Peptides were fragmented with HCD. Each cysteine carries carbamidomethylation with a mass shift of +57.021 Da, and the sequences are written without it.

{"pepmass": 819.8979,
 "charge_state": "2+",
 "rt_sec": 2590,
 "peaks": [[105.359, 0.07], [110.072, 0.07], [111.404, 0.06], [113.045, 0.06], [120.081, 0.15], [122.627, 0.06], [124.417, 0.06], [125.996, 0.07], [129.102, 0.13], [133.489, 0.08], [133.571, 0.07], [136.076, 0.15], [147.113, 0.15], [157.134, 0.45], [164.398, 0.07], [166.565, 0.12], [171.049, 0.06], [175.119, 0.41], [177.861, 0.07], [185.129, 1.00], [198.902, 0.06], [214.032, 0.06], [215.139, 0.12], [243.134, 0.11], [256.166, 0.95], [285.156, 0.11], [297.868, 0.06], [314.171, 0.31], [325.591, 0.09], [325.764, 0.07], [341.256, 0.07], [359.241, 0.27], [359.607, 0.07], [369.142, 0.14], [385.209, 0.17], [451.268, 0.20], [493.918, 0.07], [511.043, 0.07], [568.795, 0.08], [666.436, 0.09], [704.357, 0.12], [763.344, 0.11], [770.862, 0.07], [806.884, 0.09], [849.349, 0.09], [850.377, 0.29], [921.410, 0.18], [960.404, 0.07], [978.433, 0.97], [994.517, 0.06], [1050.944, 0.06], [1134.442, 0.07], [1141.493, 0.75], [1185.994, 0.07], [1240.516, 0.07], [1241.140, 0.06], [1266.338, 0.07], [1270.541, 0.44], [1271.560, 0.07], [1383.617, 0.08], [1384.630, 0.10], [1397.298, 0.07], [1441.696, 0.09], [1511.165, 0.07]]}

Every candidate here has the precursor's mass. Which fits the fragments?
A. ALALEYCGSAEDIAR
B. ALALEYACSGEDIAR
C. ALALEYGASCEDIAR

Candidate C, ALALEYGASCEDIAR. In terms of matched b and y ions, the counts are 8 for A, 8 for B and 11 for C.

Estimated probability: 99%
Ion assignments:
mz,ion
136.076,imm(Y)
157.134,a_2
175.119,y_1
185.129,b_2
215.139,internal LE-CO
243.134,internal LE
256.166,b_3
314.171,internal ALE
359.241,y_3
763.344,y_6
850.377,y_7
921.410,y_8
978.433,y_9
1141.493,y_10
1270.541,y_11
1383.617,y_12
1384.630,y_12 iso1